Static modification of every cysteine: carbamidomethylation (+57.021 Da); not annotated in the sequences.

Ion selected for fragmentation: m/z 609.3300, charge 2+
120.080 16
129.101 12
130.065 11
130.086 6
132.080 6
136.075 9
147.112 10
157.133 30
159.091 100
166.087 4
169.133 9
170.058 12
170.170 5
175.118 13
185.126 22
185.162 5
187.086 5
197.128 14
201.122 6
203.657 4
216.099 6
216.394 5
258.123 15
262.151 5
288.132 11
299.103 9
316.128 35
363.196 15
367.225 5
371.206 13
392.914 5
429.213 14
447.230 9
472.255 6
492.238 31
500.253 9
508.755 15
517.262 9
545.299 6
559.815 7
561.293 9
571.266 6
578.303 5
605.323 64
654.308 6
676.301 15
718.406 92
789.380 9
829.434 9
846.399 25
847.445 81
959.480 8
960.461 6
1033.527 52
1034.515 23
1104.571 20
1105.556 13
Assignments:
159.09: imm(W)
718.41: y6
847.45: y7
605.32: y5
1033.53: y8
316.13: WE internal
492.24: y4
157.13: a2
185.13: b2
1104.57: y9
363.20: y3
508.76: y8-NH3(2+)
258.12: AW internal
429.21: WEL internal
175.12: y1
371.21: b3
288.13: WE-CO internal
829.43: y7-H2O
500.25: b4
517.26: y8(2+)
472.26: a4
262.15: y2
Candidates:
1. LAWELLETSR (very strong, 99%)
Modifications: none; Intensity explained: 68%; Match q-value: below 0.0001; Precursor neutral mass: 1216.645 Da

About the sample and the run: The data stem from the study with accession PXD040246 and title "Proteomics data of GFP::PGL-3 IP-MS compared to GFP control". Biological source: Caenorhabditis elegans. Sample details: material: embryos; treatment: heat stress (26 °C); extract: GFP-Trap immunoprecipitation. The protease used was trypsin. Peptides were fragmented with HCD and the spectra were recorded on Orbitrap Exploris 480.